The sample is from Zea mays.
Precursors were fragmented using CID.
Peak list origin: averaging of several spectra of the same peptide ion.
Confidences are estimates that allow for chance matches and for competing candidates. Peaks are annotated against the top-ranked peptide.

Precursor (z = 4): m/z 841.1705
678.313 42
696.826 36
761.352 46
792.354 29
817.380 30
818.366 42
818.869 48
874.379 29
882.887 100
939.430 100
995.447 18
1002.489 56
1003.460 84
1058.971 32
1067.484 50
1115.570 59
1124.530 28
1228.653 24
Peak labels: y8 at 817.380, y13^2 at 696.826, y14^2 +E at 761.352, y15^2 +N at 818.366, y16^2 +E at 882.887, y17^2 +I at 939.430, y18^2 +Q at 1003.460, y19^2 +Q at 1067.484, b5 at 678.313, b7 +GG at 792.354, b9 +PI at 1002.489, b10 +I at 1115.570, b11 +L at 1228.653, y16-NH3^2 at 874.379, y19-NH3^2 at 1058.971, y15^2 13C at 818.869
Best match: LYSWQGGPIILQQIENEYGNIQGHYGQAGK
Conf.: strong
Modified residues: none; Formula: C152H225N41O46; Monoisotopic mass: 3360.6527 Da; Matched intensity: 95%; Bond coverage: 12 of 29